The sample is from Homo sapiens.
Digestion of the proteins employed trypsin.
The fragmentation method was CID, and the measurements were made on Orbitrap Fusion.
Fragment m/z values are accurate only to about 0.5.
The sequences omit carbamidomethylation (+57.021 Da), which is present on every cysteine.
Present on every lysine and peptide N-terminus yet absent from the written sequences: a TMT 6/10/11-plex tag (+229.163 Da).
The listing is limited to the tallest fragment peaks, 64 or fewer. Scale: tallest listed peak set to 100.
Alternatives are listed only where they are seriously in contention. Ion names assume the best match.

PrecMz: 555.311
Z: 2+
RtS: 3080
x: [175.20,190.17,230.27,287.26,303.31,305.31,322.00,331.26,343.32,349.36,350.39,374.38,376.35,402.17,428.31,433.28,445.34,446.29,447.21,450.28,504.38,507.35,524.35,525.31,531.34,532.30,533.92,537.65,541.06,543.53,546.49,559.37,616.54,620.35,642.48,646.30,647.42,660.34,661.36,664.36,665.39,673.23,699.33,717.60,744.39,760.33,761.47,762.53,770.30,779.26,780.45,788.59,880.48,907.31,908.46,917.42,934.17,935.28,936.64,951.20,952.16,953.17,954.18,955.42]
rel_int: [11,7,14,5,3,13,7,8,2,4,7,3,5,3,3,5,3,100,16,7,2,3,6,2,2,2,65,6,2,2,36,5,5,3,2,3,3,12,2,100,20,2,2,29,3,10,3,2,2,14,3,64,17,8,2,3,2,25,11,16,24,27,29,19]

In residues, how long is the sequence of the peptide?
The peptide has 8 residues.

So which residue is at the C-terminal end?
R (arginine).

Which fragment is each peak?
y1 = 175.20, a1 = 303.31, y2-NH3 = 305.31, b1 = 331.26, b2-H2O = 428.31, y4-NH3 = 433.28, b2 = 446.29, b2 13C = 447.21, y4 = 450.28, a3 = 531.34, prec-H2O²⁺ = 546.49, b3 = 559.37, b4-H2O = 642.48, y6-NH3 = 647.42, b4 = 660.34, b4 13C = 661.36, y6 = 664.36, y6 13C = 665.39, b5-H2O = 699.33, b5 = 717.60, y7 = 779.26, y7 13C = 780.45, b6 = 788.59, b7-H2O = 917.42

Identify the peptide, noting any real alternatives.
TDLTGAFR (secure)

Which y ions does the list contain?
y1, y4, y6 and y7.

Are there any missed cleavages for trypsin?
Zero.